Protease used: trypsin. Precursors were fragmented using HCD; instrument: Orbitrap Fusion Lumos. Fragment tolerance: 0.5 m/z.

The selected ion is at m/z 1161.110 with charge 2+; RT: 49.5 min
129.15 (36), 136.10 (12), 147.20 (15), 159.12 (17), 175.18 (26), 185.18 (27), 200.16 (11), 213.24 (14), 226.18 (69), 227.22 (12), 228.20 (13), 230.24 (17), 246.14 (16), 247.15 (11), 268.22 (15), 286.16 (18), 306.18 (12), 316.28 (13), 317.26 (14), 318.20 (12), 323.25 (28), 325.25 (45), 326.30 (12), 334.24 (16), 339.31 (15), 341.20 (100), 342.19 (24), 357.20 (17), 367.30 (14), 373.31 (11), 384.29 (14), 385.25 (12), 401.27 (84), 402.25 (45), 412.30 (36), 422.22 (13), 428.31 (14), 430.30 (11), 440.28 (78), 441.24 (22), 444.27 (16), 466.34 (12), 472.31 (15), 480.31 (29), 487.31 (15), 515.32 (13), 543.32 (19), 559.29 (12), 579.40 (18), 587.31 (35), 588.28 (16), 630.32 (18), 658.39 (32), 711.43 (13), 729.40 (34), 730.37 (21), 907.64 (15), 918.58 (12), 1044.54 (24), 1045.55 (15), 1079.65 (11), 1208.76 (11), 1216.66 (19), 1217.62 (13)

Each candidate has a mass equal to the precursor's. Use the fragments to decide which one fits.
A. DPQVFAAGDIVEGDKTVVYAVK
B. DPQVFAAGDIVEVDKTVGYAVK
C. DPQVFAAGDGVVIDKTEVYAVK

A, that is, DPQVFAAGDIVEGDKTVVYAVK. Compare the matched b and y ions: 14 for A, 12 for B and 11 for C.

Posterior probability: 99%
Interpreted peaks: 129.15 -> y1-H2O, 136.10 -> immonium Y, 147.20 -> y1, 185.18 -> a2, 213.24 -> b2, 228.20 -> y2-H2O, 246.14 -> y2, 317.26 -> y3, 323.25 -> b3-H2O, 341.20 -> b3, 412.30 -> a4, 422.22 -> b4-H2O, 440.28 -> b4, 441.24 -> b4 iso1, 480.31 -> y4, 559.29 -> a5, 579.40 -> y5, 587.31 -> b5, 588.28 -> b5 iso1, 630.32 -> a6, 658.39 -> b6, 711.43 -> b7-H2O, 729.40 -> b7, 907.64 -> y8, 1079.65 -> y10, 1208.76 -> y11